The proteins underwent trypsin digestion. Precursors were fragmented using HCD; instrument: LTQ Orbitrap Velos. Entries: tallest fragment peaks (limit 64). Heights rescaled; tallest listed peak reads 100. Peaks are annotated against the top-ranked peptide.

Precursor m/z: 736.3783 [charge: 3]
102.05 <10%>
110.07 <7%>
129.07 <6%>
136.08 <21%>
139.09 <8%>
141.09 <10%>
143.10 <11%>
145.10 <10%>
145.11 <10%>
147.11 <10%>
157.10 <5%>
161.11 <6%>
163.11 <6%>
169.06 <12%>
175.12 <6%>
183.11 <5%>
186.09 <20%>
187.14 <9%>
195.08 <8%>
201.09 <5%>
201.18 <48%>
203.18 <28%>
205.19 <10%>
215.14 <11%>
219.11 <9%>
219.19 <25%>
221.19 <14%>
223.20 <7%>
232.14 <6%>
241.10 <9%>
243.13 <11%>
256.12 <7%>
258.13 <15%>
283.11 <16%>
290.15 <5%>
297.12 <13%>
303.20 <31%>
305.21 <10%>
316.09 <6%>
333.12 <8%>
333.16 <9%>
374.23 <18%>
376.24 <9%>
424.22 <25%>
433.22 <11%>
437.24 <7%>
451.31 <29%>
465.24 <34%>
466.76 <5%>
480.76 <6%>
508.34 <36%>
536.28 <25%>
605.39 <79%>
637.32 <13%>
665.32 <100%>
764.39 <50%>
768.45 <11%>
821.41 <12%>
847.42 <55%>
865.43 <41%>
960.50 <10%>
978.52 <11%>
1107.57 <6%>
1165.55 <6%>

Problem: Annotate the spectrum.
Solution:
  451.31 y1+ +K(itraq8)
  508.34 y2+ +G
  605.39 y3+ +P
  303.20 y3++
  768.45 y4+ +Y
  465.24 b1+ +(itraq8)-C(cam)
  536.28 b2+ +A
  665.32 b3+ +E
  764.39 b4+ +V
  865.43 b5+ +T
  978.52 b6+ +L
  1107.57 b7+ +E
  847.42 b5-H2O+
  960.50 b6-H2O+
  437.24 a1+
  637.32 a3+
  186.09 int GQ
  187.14 int TL-CO
  201.09 int AE
  215.14 int TL
  243.13 int LE
  333.12 int GQM(ox)
  102.05 imm E
  136.08 imm Y
  305.21 cleaved tag

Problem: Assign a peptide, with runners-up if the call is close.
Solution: (itraq8)-C(cam)AEVTLEGQM(ox)YPGK(itraq8)
Certainty: 0.99
Could also be: none